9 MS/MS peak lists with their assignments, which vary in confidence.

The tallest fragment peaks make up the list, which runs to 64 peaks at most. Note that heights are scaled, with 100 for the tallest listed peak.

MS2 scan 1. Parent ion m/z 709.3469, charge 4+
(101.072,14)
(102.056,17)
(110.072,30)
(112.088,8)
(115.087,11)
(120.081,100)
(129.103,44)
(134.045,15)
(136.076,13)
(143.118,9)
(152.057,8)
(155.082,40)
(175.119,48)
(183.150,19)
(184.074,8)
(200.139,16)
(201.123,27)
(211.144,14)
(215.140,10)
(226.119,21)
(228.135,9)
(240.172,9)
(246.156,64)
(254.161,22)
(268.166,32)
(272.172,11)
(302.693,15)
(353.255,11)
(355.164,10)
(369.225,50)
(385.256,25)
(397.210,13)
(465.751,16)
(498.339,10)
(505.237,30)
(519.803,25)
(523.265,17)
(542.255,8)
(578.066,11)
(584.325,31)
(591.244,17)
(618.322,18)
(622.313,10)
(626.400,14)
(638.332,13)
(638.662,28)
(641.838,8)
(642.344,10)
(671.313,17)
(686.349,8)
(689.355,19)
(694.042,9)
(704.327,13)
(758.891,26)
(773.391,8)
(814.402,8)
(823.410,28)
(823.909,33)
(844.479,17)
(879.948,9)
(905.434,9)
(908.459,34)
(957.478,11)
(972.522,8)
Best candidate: RPSFT[Phospho]DYPHIIPQETQSMQIPLR, less likely; alternatively RPS[Phospho]FTDYPHIIPQETQSMQIPLR, less likely; alternatively RPSFTDY[Phospho]PHIIPQETQSMQIPLR, less likely
Too few site-determining ions to place the modification firmly.
Neutral mass: 2833.358 Da
Annotation, assuming the first: {"imm. Q": 101.07, "imm. E": 102.06, "imm. H": 110.07, "imm. R-NH3": 112.09, "imm. F": 120.08, "imm. Y": 136.08, "y1": 175.12, "b2": 254.16, "internal PQE": 355.16, "y3": 385.26, "y4": 498.34, "b9-H3PO4 2+": 542.26, "b9 2+": 591.24, "y5": 626.40, "b11 2+": 704.33, "y7": 844.48, "y8": 972.52}

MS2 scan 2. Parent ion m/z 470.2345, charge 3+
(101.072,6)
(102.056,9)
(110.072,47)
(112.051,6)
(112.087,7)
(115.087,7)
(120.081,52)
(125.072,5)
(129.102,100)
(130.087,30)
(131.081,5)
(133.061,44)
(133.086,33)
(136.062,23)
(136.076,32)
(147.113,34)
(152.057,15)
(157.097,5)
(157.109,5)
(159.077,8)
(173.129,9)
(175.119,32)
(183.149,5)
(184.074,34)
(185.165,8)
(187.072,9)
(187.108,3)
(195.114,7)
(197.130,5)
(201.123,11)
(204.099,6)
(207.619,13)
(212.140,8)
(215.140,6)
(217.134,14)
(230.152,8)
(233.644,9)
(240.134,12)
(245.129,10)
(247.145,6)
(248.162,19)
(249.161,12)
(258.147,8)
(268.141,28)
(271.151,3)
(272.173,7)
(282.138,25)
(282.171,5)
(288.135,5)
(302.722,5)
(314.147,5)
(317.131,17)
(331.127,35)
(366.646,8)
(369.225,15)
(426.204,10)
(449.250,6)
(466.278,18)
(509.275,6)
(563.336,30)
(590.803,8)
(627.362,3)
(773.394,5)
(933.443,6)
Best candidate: RES[Phospho]AHALPPPPR isolated at M+1, highly likely
Explained intensity: 29% | Neutral mass: 1407.682 Da (M+1 peak)
Annotation: {"imm. E": 102.06, "imm. H": 110.07, "imm. R-NH3": 112.09, "y1-H2O": 157.11, "y1": 175.12, "y4 2+": 233.64, "b2-H2O": 268.14, "y2": 272.17, "b5-H3PO4 2+": 282.14, "y5 2+": 282.17, "b5 2+": 331.13, "b6 2+": 366.65, "y3": 369.23, "y4-NH3": 449.25, "y4": 466.28, "y5": 563.34}

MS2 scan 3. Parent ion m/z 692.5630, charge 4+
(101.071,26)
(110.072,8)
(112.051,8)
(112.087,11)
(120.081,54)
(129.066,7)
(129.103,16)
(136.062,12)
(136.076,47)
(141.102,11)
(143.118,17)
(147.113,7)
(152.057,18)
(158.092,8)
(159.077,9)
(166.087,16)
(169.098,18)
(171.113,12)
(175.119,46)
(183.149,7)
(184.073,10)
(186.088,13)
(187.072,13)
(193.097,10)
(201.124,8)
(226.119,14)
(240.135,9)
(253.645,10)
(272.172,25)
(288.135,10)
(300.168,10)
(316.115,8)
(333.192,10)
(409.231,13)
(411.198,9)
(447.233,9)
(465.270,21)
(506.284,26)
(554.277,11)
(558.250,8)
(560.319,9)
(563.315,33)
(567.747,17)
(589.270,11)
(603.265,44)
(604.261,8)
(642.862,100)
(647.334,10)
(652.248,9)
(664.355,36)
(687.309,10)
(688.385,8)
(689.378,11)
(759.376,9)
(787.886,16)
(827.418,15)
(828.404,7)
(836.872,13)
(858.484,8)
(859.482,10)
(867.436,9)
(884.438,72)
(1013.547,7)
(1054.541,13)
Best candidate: RS[Phospho]RT[Phospho]PMTGQGAPAGGQGIGYTGPPHR, about even; alternatively RSRT[Phospho]PMT[Phospho]GQGAPAGGQGIGYTGPPHR, less likely; alternatively RS[Phospho]RTPMT[Phospho]GQGAPAGGQGIGYTGPPHR, less likely
Too few site-determining ions to place the modification firmly.
Neutral mass: 2766.223 Da
Annotation, assuming the first: {"imm. Q": 101.07, "imm. H": 110.07, "imm. R-NH3": 112.09, "internal GA": 129.07, "imm. Y": 136.08, "internal AP-CO": 141.10, "internal GI-CO": 143.12, "y1-NH3": 158.09, "internal TG": 159.08, "internal AP": 169.10, "internal GI": 171.11, "y1": 175.12, "internal GQ": 186.09, "internal GAP": 226.12, "internal APA": 240.14, "y4 2+": 253.65, "y3": 409.23, "internal PAGGQ": 411.20, "y4": 506.28, "b10-H3PO4 2+": 567.75, "b11-H3PO4 2+": 603.27, "y6-NH3": 647.33, "b11 2+": 652.25, "y6": 664.36, "b13-H3PO4 2+": 687.31, "y16-H2O 2+": 759.38, "y17-H2O 2+": 787.89, "y7": 827.42, "b17-H3PO4 2+": 836.87, "y8": 884.44, "y10": 1054.54}

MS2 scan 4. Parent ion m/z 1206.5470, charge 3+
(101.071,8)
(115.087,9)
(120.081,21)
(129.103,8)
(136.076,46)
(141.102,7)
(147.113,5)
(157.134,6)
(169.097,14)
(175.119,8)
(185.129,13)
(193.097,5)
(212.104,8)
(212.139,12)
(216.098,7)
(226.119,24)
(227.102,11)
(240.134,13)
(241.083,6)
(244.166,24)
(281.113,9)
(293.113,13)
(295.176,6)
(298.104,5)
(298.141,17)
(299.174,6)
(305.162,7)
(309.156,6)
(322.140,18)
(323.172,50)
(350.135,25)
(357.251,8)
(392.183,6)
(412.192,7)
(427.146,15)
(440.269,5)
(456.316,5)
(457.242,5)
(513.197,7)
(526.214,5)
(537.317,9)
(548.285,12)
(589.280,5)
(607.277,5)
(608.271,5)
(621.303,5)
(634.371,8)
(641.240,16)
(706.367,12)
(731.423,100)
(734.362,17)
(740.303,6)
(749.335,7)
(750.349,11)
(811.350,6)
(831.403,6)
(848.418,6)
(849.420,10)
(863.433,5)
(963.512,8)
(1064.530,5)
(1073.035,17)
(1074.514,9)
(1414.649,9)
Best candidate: [Acetyl]-SGYYEPPQPQWPPAGGQVSGWEHQT[Phospho]PPPPPAR, highly likely
Precursor mass error: -0.3 ppm | Explained intensity: 46% | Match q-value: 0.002 | Neutral mass: 3616.619 Da
Annotation: {"imm. Q": 101.07, "imm. Y": 136.08, "y1": 175.12, "internal PAG": 226.12, "a3": 322.14, "internal PPQ": 323.17, "b3": 350.14, "y4": 440.27, "b4": 513.20, "y5": 537.32, "internal PPQPQ": 548.29, "y10 2+": 589.28, "y6": 634.37, "y7": 731.42, "internal PPQPQW": 734.36, "y21-H3PO4 2+": 1073.04}

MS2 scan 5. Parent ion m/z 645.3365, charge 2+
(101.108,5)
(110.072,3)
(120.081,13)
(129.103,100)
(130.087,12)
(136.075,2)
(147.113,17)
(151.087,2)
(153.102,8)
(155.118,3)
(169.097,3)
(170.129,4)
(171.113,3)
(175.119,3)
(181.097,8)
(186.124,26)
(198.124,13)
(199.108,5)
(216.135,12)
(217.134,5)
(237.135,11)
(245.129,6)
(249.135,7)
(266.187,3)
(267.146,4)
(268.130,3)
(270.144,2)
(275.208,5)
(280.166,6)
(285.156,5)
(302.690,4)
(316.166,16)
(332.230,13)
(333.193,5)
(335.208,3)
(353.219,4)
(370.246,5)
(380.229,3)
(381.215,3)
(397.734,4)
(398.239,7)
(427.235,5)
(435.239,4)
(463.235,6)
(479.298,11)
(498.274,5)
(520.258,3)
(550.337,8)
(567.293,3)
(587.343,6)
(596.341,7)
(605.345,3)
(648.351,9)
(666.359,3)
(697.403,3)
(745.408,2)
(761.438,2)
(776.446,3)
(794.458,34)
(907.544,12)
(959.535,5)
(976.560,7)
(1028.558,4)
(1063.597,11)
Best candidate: KSS[Phospho]LPFAFGKK, almost certain
Precursor mass error: +0.3 ppm | Explained intensity: 64% | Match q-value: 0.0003 | Neutral mass: 1288.658 Da
Annotation: {"a1": 101.11, "imm. F": 120.08, "y1-H2O": 129.10, "y1-NH3": 130.09, "y1": 147.11, "b2-H2O": 198.12, "b2-NH3": 199.11, "b2": 216.14, "y2": 275.21, "b3-H3PO4": 285.16, "internal PFA": 316.17, "y3": 332.23, "internal FGK": 333.19, "y7 2+": 397.73, "b4-H3PO4": 398.24, "internal PFAF": 463.24, "y4": 479.30, "internal PFAFG": 520.26, "y5": 550.34, "internal PFAFGK": 648.35, "y6": 697.40, "y7": 794.46, "y8": 907.54, "y9-H3PO4": 976.56, "y10-H3PO4": 1063.60}

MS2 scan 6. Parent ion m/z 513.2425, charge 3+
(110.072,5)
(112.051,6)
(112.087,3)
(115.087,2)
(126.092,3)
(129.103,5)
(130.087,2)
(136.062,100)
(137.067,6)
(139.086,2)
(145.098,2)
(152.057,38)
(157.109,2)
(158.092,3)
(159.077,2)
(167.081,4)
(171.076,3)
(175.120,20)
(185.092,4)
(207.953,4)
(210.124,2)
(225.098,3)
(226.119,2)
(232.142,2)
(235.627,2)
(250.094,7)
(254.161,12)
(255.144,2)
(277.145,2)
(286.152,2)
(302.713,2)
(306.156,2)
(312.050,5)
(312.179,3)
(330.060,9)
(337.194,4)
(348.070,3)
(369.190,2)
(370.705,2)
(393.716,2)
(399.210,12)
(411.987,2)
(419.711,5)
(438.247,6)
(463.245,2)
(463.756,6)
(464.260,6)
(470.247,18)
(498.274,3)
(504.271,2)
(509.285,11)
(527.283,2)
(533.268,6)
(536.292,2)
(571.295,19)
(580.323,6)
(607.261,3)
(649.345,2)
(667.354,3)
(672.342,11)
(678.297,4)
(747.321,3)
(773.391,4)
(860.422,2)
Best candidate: RPT[Phospho]TAASTTTASHR, more likely than not; alternatively RPTT[Phospho]AASTTTASHR, less likely
Too few site-determining ions to place the modification firmly.
Neutral mass: 1536.706 Da
Annotation, assuming the first: {"imm. H": 110.07, "imm. R-NH3": 112.09, "y1-H2O": 157.11, "y1-NH3": 158.09, "y1": 175.12, "y4 2+": 235.63, "b2": 254.16, "b5-H3PO4 2+": 255.14, "y5-H2O 2+": 277.15, "y5 2+": 286.15, "y2": 312.18, "y3": 399.21, "b4-H3PO4": 438.25, "y4": 470.25, "b5-H3PO4": 509.29, "y5": 571.30, "b6-H3PO4": 580.32, "b5": 607.26, "b7-H3PO4": 667.35, "y6": 672.34, "b6": 678.30, "b7-H2O": 747.32, "y7": 773.39, "y8": 860.42}

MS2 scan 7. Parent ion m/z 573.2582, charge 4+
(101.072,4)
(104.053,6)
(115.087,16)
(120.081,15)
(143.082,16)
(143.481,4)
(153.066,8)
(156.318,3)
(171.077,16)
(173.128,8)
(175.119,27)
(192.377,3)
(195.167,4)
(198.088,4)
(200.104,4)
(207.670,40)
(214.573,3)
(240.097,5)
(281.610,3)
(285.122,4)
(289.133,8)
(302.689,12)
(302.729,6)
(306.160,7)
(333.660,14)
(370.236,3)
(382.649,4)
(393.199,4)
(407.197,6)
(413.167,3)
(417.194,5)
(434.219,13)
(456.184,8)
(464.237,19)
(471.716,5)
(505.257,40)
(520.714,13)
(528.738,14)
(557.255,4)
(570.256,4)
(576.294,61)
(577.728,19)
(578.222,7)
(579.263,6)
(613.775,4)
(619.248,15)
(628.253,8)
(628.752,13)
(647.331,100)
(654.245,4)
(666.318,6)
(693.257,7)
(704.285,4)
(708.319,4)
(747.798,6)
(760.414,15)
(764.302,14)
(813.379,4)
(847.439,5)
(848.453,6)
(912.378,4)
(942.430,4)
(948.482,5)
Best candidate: TRS[Phospho]HMAFENTSTSIAAAQMR, more likely than not; alternatively T[Phospho]RSHMAFENTSTSIAAAQMR, less likely
Too few site-determining ions to place the modification firmly.
Neutral mass: 2289.004 Da
Annotation, assuming the first: {"imm. Q": 101.07, "imm. M": 104.05, "internal AA-CO": 115.09, "imm. F": 120.08, "internal AA": 143.08, "y1": 175.12, "internal AQ": 200.10, "b4 2+": 281.61, "y2-NH3": 289.13, "y2": 306.16, "b6-H3PO4 2+": 333.66, "b6 2+": 382.65, "b7-H3PO4 2+": 407.20, "y3-NH3": 417.19, "y3": 434.22, "b7 2+": 456.18, "b4-H3PO4": 464.24, "b8-H3PO4 2+": 471.72, "y4": 505.26, "b9-H3PO4 2+": 528.74, "y5": 576.29, "b9 2+": 577.73, "b10-H3PO4 2+": 579.26, "b10-H2O 2+": 619.25, "b10 2+": 628.25, "y6": 647.33, "b6-H3PO4": 666.32, "b5": 693.26, "y7": 760.41, "b6": 764.30, "b7-H3PO4": 813.38, "y8": 847.44, "b8-H3PO4": 942.43}

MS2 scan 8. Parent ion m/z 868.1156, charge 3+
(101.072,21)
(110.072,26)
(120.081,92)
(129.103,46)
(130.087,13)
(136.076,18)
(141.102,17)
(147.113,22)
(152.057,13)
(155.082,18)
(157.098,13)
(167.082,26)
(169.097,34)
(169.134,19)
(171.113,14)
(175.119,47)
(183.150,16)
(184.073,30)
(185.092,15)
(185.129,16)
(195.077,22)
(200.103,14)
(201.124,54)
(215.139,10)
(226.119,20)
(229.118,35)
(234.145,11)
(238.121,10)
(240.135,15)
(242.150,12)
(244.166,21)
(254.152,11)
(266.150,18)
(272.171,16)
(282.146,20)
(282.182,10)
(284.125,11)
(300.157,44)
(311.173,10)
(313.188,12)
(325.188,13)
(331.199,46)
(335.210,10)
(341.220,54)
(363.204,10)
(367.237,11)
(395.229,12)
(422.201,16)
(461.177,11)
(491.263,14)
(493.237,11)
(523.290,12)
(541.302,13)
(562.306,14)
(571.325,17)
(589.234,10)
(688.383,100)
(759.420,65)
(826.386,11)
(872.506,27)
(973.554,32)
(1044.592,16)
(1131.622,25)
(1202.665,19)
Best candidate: EVALAGLSAPS[Phospho]PVQASATLAPAMTLR, more likely than not; alternatively EVALAGLS[Phospho]APSPVQASATLAPAMTLR, less likely
Too few site-determining ions to place the modification firmly.
Neutral mass: 2601.325 Da
Annotation, assuming the first: {"imm. Q": 101.07, "y1": 175.12, "a2": 201.12, "b2": 229.12, "internal APA": 240.14, "internal LAG": 242.15, "b3-H2O": 282.15, "internal LAP": 282.18, "b3": 300.16, "internal ALAG": 313.19, "internal PVQ": 325.19, "b4-H2O": 395.23, "b6-H2O": 523.29, "b6": 541.30, "y6": 688.38, "y7": 759.42, "y8": 872.51, "y9": 973.55, "y10": 1044.59, "y11": 1131.62, "y12": 1202.67}

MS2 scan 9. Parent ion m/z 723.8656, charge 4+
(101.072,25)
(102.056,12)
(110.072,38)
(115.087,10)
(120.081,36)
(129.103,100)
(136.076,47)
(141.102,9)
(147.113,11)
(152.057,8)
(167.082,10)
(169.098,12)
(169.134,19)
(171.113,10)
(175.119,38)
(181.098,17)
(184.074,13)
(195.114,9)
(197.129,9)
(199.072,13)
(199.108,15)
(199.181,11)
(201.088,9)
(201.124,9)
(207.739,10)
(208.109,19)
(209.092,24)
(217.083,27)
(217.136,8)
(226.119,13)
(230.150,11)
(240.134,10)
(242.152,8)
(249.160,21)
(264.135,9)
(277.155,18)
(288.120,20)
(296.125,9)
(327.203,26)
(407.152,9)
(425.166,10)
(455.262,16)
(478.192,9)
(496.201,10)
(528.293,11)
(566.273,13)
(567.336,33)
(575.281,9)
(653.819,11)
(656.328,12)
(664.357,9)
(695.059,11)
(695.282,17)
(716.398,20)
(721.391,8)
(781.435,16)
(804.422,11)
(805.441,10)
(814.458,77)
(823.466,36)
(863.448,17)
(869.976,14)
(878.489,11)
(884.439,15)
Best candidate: QPSEAAEPTKQPVTQS[Phospho]PVRPALSHTR, more likely than not; alternatively QPSEAAEPTKQPVT[Phospho]QSPVRPALSHTR, less likely
Too few site-determining ions to place the modification firmly.
Neutral mass: 2891.433 Da
Annotation, assuming the first: {"a1": 101.07, "imm. E": 102.06, "imm. H": 110.07, "y1": 175.12, "b2-H2O": 208.11, "b2-NH3": 209.09, "b2": 226.12, "internal SEA": 288.12, "b3-NH3": 296.13, "internal PTK": 327.20, "b4-NH3": 425.17, "internal PTKQ": 455.26, "b5-NH3": 496.20, "y10 2+": 567.34, "b11-H2O 2+": 575.28, "y13-H3PO4 2+": 716.40, "y7": 781.44, "y15-H3PO4 2+": 814.46, "y15 2+": 863.45, "y16-H3PO4 2+": 878.49}

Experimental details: The biological material was derived from Neurospora crassa. For digestion, trypsin was used. The instrument used was Q Exactive.